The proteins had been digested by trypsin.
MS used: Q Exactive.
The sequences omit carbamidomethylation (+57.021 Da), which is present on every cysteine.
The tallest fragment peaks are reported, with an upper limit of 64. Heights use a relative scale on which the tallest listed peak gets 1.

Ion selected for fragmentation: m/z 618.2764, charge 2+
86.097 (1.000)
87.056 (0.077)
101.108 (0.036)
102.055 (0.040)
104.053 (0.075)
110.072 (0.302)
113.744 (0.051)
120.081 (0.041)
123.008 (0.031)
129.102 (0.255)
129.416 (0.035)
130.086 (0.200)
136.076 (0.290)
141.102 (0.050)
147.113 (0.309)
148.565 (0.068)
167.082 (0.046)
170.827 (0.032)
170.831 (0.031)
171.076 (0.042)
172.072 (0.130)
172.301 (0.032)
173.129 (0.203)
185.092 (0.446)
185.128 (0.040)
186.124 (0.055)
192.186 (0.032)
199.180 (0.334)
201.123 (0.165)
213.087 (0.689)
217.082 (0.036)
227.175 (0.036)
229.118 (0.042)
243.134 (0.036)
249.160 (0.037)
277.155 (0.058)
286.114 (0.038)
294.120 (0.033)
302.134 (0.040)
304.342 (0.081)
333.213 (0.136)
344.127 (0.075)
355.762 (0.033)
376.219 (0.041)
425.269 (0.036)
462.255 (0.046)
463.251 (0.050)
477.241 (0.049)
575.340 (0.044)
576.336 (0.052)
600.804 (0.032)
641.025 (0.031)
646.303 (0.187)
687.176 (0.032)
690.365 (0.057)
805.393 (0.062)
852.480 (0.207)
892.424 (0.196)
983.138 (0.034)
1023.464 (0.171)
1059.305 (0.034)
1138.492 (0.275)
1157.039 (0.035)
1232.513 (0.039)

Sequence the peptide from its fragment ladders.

Precursor (2+) at m/z 618.2764: neutral mass 1234.538 Da.

y series, reading in from the C-terminus, initial value water plus a proton (19.018):
y1 147.113: +128.095 = K
y3 333.213: +186.100 = tentatively S + V, order unknown
y4 462.255: +129.042 = E
y5 575.340: +113.085 = L/I
y6 690.365: +115.025 = D
y7 805.393: +115.028 = D
y8 892.424: +87.031 = S
y9 1023.464: +131.040 = M
y10 1138.492: +115.028 = D
Subtract the last y ion from the whole peptide (MH+): 97.05 = P

From a start of one proton (1.007), the b ions read from the N-terminal end:
b2 213.087: +212.080 = tentatively D + P, order unknown
b3 344.127: +131.040 = M

So far the sequence reads PDMSDDLE<186.100>K, with masses in place of the unread parts. Mass does not tell L from I, so L stands for either.

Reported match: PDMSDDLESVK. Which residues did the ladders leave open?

186.100 Da is SV, whose residues add up to 186.100.
Its calculated mass is 1234.539 Da, and the precursor gives 1234.538.

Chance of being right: 99%
Fragment annotation: 86.097 = L/I immonium; 101.108 = K immonium; 102.055 = E immonium; 104.053 = M immonium; 129.102 = y1-H2O; 130.086 = y1-NH3; 147.113 = y1; 185.092 = a2; 201.123 = internal DL-CO; 213.087 = b2; 217.082 = internal ES; 229.118 = internal DL; 243.134 = internal LE; 333.213 = y3; 344.127 = b3; 462.255 = y4; 575.340 = y5; 690.365 = y6; 805.393 = y7; 892.424 = y8; 1023.464 = y9; 1138.492 = y10